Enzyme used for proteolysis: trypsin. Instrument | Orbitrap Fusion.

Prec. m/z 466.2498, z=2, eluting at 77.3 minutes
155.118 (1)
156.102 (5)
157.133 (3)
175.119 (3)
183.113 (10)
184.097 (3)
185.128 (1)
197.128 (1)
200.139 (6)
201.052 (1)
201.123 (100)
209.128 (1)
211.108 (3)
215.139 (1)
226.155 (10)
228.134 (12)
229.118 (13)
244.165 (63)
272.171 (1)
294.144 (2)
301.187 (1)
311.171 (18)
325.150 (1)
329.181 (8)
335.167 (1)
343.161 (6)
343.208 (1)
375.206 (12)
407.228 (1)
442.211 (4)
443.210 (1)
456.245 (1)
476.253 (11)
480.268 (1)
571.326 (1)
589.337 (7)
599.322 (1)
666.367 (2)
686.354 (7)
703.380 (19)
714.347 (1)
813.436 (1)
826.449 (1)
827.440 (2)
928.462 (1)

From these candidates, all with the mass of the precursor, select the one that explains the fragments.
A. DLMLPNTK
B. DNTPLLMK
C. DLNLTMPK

C = DLNLTMPK. Matched b and y ions stand at 2 for A, 1 for B and 8 for C.

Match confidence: confident, 99%
Identified fragments: a2+ at 201.123 | y2+ at 244.165 | y6+ at 703.380 | b2+ at 229.118 | internal LN at 228.134 | y3+ at 375.206 | y4+ at 476.253 | y2-H2O+ at 226.155 | y5+ at 589.337 | y6-NH3+ at 686.354 | b3+ at 343.161 | internal LN-CO at 200.139 | b2-H2O+ at 211.108 | b3-H2O+ at 325.150 | b4+ at 456.245 | internal LT at 215.139 | y5-H2O+ at 571.326 | internal LT-H2O at 197.128
Looks chimeric with: ALSGAADFSVHAPR/3 at m/z 466.91, with y1+ at 175.119 | b2+ at 185.128 | y2+ at 272.171 | b4+ at 329.181 | y3+ at 343.208 | y4+ at 480.268 | y6+ at 666.367 | y7+ at 813.436 | y8+ at 928.462